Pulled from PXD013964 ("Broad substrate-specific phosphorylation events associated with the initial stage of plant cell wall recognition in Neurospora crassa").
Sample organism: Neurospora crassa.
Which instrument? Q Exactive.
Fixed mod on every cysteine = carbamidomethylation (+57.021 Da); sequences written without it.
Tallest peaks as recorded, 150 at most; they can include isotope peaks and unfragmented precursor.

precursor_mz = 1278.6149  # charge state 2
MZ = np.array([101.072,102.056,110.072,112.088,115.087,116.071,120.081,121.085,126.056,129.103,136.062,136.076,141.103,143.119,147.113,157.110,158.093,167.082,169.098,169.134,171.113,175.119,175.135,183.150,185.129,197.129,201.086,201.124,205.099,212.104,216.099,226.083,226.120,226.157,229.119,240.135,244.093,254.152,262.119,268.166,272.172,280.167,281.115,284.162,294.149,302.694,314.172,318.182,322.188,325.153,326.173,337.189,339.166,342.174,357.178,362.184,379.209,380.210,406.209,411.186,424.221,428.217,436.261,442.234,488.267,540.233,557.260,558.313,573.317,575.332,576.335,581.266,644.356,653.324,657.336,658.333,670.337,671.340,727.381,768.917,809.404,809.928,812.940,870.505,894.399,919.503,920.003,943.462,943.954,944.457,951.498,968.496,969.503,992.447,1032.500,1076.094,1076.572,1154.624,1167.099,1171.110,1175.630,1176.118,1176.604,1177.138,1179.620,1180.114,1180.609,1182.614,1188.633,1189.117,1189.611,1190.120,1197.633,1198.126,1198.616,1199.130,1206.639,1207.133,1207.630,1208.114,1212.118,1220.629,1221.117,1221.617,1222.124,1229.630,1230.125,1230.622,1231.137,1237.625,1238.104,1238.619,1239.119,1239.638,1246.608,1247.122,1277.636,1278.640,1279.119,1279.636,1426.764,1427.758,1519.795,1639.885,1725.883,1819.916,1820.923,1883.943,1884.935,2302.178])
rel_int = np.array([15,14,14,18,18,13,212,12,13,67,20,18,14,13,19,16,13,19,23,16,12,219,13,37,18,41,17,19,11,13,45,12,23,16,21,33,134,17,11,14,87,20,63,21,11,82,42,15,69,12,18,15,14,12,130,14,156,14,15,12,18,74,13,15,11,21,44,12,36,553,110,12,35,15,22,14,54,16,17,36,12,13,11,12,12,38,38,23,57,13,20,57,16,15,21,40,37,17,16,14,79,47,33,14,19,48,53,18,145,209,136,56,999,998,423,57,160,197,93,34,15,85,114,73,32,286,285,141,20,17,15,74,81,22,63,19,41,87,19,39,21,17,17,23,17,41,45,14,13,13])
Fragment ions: y1 = 175.119, y2 = 322.188, y3 = 379.209, y5 = 575.332, y17^2+ = 943.954, b2 = 244.093, b3 = 357.178, b4 = 428.217, b5 = 557.260, b6 = 670.337, b13 = 1426.764, y1-18 = 157.110, y1-17 = 158.093, y3-17 = 362.184, y5-17 = 558.313, y6-98 = 644.356, y10-98 = 1032.500, y18-98^2+ = 951.498, b2-18 = 226.083, b3-18 = 339.166, b4-17 = 411.186, b5-17 = 540.233, b6-17 = 653.324, b18-98 = 1883.943, a2 = 216.099, prec-98^2+ = 1229.630, prec-64^2+ = 1246.608, int(PV-28) = 169.134, int(LA) = 185.129, int(PV) = 197.129, int(AE) = 201.086, int(GF) = 205.099, int(PVG) = 254.152, int(ELA) = 314.172, imm E = 102.056, imm R-17 = 112.088, imm F = 120.081, imm F isotope = 121.085, y3 isotope = 380.210, y5 isotope = 576.335, b6 isotope = 671.340, y17^2+ isotope = 944.457, prec-98^2+ isotope = 1230.125, prec-98^2+ 2nd isotope = 1230.622, prec-98^2+ 3rd isotope = 1231.137, prec-64^2+ isotope = 1247.122, b13 isotope = 1427.758, b18-98 isotope = 1884.935
Interpretation: NELAELTSPTLTRPGSM(+15.99)S(+79.97)PVGFR - 0.95
Mods: oxidation on M17 and phosphorylation on S18
Elemental formula: C106H175N30O39PS
Monoisotopic mass: 2555.2091 Da
Residues the ladder does not order: N1-E2, T7-R13, P14-S18, P19-V20